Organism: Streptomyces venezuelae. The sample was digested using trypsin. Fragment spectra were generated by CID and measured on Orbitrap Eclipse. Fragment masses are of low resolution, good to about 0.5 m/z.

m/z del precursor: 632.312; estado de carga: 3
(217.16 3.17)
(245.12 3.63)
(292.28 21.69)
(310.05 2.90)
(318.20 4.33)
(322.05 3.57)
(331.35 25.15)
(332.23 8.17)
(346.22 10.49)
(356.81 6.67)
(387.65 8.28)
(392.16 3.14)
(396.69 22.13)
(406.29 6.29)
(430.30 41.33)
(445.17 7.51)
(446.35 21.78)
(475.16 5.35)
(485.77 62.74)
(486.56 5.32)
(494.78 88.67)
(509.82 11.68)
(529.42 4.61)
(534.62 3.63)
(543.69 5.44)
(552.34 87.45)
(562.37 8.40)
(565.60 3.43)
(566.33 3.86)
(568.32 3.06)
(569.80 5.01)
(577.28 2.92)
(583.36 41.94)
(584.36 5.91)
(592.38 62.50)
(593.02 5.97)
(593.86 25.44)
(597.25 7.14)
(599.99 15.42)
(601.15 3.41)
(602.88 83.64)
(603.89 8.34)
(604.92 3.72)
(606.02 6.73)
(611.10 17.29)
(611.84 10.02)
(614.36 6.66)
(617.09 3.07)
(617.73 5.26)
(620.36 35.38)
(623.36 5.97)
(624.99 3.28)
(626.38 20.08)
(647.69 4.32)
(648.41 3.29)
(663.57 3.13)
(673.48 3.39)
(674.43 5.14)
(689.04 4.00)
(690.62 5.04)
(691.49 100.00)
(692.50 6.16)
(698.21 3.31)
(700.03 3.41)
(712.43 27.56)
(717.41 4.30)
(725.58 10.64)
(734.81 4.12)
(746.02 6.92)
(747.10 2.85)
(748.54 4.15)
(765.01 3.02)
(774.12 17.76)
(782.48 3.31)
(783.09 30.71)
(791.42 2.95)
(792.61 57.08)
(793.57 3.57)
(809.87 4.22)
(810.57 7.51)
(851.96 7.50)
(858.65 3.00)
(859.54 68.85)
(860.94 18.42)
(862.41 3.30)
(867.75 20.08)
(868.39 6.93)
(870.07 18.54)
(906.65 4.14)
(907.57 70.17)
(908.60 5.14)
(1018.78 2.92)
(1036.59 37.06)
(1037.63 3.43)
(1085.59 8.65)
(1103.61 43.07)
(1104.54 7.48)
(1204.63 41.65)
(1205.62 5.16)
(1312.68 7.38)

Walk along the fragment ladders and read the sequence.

A neutral mass of 1893.914 Da follows from the precursor at m/z 632.312 with charge 3+.

With water plus a proton (19.018) as the starting point, the y ladder from the C-terminus reads:
y ion 331.35: +312.33 = tentatively R + R
y ion 446.35: +115.00 = D
y ion 583.36: +137.01 = H
y ion 712.43: +129.07 = E
y ion 859.54: +147.11 = F
y ion 1103.61: +244.07 = possibly D + E, or F + P, or L/I + M, or M(+15.99) + P
y ion 1204.63: +101.02 = T
Gap from the last y ion to MH+: 690.29 = a gap that this step does not resolve

Start at 1.007 (a proton) and follow the b series from the N-terminus:
b1 406.29: +405.28 = T with the terminal +304.21
b3 691.49: +285.20 = possibly E + R, or V + W
b4 792.61: +101.12 = T
b5 907.57: +114.96 = D
b6 1036.59: +129.02 = E
b8 1312.68: +276.09 = possibly E + F, or E + M(+15.99), or L/I + Y

Putting the steps together: [+304.2071]-T[gap 285.20]TDEFEHD[gap 312.33]. This is not a full sequence.

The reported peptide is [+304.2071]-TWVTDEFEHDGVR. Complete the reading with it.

- WV: calculated 285.148, observed 285.20
- GVR: calculated 312.191, observed 312.33
Peptide mass: 1893.918 Da (calculated).

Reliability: almost certain, 99%
Peak assignments: [(292.28, "y5(2+)"), (331.35, "y3"), (356.81, "y6(2+)"), (406.29, "b1"), (430.30, "y7(2+)"), (446.35, "y4"), (494.78, "y8(2+)"), (509.82, "b6-H2O(2+)"), (552.34, "y9(2+)"), (566.33, "y5-NH3"), (583.36, "y5"), (584.36, "y5 M+1"), (592.38, "b7(2+) or b2"), (593.86, "y10-H2O(2+)"), (602.88, "y10(2+)"), (626.38, "precursor-H2O(3+)"), (663.57, "a3"), (673.48, "b3-H2O"), (691.49, "b3"), (692.50, "b3 M+1"), (712.43, "y6"), (725.58, "b9(2+)"), (774.12, "b10-H2O(2+)"), (783.09, "b10(2+)"), (792.61, "b4"), (793.57, "b4 M+1"), (859.54, "y7"), (860.94, "b12(2+)"), (907.57, "b5"), (908.60, "b5 M+1"), (1036.59, "b6"), (1037.63, "b6 M+1"), (1085.59, "y9-H2O"), (1103.61, "y9"), (1104.54, "y9 M+1"), (1204.63, "y10"), (1205.62, "y10 M+1"), (1312.68, "b8")]